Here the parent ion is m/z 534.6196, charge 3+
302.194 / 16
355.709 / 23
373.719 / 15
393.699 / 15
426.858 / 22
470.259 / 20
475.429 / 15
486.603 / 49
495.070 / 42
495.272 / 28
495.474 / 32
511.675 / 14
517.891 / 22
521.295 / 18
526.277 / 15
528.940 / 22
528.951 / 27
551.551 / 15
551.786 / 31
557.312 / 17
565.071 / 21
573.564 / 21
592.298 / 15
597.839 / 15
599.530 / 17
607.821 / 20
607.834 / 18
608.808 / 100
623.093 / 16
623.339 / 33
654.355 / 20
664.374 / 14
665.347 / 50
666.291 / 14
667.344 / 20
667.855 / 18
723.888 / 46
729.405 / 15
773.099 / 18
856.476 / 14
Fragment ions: 470.259 = y8 2+; 551.786 = y9 2+ +Y; 608.808 = y10 2+ +N; 665.347 = y11 2+ +I; 729.405 = y12 2+ +K; 486.603 = y12 3+; 667.344 = b12 2+; 723.888 = b13 2+ +L; 528.940 = precursor-NH3 3+
Proposed sequence: GSKINYTENRAVLH
Est. probability: 99%
Source protein: Glucose-6-phosphate isomerase (Gpi, P06745)
Residues: 87-100
Protein's organism: Mus musculus
Measured neutral mass: 1600.837 Da

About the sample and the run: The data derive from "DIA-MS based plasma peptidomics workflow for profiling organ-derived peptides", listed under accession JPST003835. Biological source: Mus musculus. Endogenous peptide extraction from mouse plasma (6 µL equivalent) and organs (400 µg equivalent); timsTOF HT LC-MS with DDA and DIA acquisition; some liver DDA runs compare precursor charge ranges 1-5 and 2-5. Sample conditions: material: muscle; extract: endogenous peptide extract. Protease: none. Acquisition instrument: timsTOF HT.